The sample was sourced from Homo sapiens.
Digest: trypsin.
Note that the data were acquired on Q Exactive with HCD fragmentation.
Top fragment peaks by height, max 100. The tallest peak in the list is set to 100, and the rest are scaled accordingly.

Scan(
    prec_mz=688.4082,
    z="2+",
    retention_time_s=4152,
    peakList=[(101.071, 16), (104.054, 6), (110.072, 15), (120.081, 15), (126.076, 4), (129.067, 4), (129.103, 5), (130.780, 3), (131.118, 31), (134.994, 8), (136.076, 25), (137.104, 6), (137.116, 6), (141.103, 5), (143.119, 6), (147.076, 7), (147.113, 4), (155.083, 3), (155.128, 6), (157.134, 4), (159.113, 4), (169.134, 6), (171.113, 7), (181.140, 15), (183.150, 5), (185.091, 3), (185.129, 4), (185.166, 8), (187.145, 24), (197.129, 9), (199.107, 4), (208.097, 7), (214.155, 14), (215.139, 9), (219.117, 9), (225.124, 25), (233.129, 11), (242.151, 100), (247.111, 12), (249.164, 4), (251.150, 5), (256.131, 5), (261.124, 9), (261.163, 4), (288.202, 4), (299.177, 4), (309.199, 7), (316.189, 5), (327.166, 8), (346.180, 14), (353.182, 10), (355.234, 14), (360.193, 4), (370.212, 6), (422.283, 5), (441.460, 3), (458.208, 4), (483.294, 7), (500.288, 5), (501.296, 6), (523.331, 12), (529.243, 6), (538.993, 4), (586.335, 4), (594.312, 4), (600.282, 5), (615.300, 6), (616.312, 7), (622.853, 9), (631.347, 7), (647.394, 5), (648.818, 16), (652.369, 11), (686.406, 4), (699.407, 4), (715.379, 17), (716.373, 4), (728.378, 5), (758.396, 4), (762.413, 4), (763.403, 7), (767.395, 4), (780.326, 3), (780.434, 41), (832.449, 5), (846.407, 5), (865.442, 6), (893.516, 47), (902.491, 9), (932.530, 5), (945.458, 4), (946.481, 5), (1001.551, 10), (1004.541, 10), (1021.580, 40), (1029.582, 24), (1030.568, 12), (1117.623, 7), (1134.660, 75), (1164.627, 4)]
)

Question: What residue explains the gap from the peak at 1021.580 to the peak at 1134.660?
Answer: The gap equals 113.080 and corresponds to leucine or isoleucine (L/I), which has a residue mass of 113.084.

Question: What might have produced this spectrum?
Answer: IQLQIQETLQR[Label:13C(6)]
Conf.: 0.99

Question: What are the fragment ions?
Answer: y1 (181.140) | y2 (309.199) | y3 (422.283) | y4 (523.331) | y5 (652.369) | y6 (780.434) | y7 (893.516) | y8 (1021.580) | y9 (1134.660) | b2 (242.151) | b3 (355.234) | b4 (483.294) | y6-NH3 (763.403) | y8-NH3 (1004.541) | y10-H2O^2 (622.853) | b2-NH3 (225.124) | a2 (214.155) | internal-TL-CO (187.145) | internal-TL-H2O (197.129) | internal-TL (215.139) | internal-QLQ (370.212) | Q immonium (101.071)

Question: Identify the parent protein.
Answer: Nuclear pore complex protein Nup155 (NUP155, O75694), residues 1153 to 1163.